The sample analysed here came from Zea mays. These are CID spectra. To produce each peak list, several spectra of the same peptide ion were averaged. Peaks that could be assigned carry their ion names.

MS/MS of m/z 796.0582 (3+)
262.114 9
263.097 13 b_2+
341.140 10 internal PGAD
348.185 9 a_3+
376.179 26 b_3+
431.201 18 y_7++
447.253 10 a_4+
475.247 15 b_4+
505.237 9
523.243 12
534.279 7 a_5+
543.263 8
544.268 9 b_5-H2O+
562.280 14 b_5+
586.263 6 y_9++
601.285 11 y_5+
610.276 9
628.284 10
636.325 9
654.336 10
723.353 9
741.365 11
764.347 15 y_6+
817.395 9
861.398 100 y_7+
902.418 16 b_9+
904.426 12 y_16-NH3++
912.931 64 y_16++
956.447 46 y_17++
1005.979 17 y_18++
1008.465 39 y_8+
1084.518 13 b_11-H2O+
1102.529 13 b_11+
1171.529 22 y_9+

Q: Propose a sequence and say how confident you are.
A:
  FN(deam)IVSPGADLSIYFPYTESHK 99%

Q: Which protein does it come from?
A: Sucrose synthase 2 (SUS1, P49036), residues 524 to 544.

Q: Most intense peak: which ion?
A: The identity of the m/z 861.398 peak is y_7+: the last 7 residues (PYTESHK), charge 1+.

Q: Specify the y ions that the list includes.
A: y5, y6, y7, y8, y9, y16, y17 and y18.

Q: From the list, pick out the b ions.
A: b2, b3, b4, b5, b9 and b11.